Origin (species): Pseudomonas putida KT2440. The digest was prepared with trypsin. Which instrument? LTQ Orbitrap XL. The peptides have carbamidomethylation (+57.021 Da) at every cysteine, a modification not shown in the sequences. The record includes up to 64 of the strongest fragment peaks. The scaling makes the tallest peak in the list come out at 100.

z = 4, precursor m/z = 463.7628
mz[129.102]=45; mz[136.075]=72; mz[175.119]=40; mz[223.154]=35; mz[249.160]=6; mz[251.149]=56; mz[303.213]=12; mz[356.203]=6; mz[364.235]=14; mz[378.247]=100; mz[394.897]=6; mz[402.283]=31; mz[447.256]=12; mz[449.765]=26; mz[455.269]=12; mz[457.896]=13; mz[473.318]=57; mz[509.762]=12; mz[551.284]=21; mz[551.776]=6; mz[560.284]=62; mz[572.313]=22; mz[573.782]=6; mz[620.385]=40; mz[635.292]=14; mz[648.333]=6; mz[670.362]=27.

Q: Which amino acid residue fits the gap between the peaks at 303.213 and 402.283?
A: The gap amounts to 99.070; the matching residue is valine (V) at residue mass 99.068.

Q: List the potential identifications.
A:
#1 RQAVTNPHNTLFAVKR - 99%

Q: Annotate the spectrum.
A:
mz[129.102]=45 [n/a]; mz[136.075]=72 [n/a]; mz[175.119]=40 [y1]; mz[223.154]=35 [n/a]; mz[249.160]=6 [n/a]; mz[251.149]=56 [n/a]; mz[303.213]=12 [y2]; mz[356.203]=6 [b3]; mz[364.235]=14 [n/a]; mz[378.247]=100 [n/a]; mz[394.897]=6 [y10 3+]; mz[402.283]=31 [y3]; mz[447.256]=12 [n/a]; mz[449.765]=26 [n/a]; mz[455.269]=12 [b4]; mz[457.896]=13 [n/a]; mz[473.318]=57 [y4]; mz[509.762]=12 [b9 2+]; mz[551.284]=21 [b10-H2O 2+]; mz[551.776]=6 [b10-NH3 2+]; mz[560.284]=62 [b10 2+]; mz[572.313]=22 [n/a]; mz[573.782]=6 [n/a]; mz[620.385]=40 [y5]; mz[635.292]=14 [n/a]; mz[648.333]=6 [n/a]; mz[670.362]=27 [b6].